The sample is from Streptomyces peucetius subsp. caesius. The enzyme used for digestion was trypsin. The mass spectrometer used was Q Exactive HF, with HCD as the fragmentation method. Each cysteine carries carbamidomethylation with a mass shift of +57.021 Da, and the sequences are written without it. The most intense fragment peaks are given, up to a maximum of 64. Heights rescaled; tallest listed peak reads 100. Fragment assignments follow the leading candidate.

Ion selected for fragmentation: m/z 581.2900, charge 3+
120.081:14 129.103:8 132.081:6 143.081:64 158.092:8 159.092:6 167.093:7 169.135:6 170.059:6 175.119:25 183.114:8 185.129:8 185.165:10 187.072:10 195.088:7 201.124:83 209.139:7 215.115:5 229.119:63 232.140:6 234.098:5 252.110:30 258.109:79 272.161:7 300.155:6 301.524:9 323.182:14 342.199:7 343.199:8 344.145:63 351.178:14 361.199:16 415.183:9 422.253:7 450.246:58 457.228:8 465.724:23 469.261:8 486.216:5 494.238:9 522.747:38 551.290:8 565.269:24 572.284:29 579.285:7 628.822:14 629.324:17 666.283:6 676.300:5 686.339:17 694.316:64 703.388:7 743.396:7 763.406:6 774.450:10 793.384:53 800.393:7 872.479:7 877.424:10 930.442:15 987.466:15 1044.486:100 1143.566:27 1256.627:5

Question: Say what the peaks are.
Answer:
y1	175.119
y2	232.140
y4	450.246
y5	565.269
y6	694.316
y7	793.384
y8	930.442
y8²⁺	465.724
y9	987.466
y9²⁺	494.238
y10	1044.486
y10²⁺	522.747
y11	1143.566
y11²⁺	572.284
y12	1256.627
y12²⁺	628.822
y13²⁺	686.339
y15²⁺	800.393
b2	143.081
b3	258.109
b5	486.216
y1-NH3	158.092
y2-NH3	215.115
y3-H2O	361.199
y6-H2O	676.300
internal-GH-CO	167.093
internal-AD	187.072
internal-GH	195.088
internal-DL-CO	201.124
internal-DL	229.119
internal-GGH	252.110
internal-ADL	300.155
internal-DLD	344.145
internal-VGGH	351.178
internal-ADLD	415.183
internal-DLDL	457.228
F immonium	120.081
y12²⁺ 13C	629.324

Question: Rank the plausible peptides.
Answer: AADLDLVGGHVEDAFGR (confidence 99%)

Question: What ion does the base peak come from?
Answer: The peak at m/z 1044.486 comes from y10, that is, the last 10 residues (GGHVEDAFGR), charge 1+.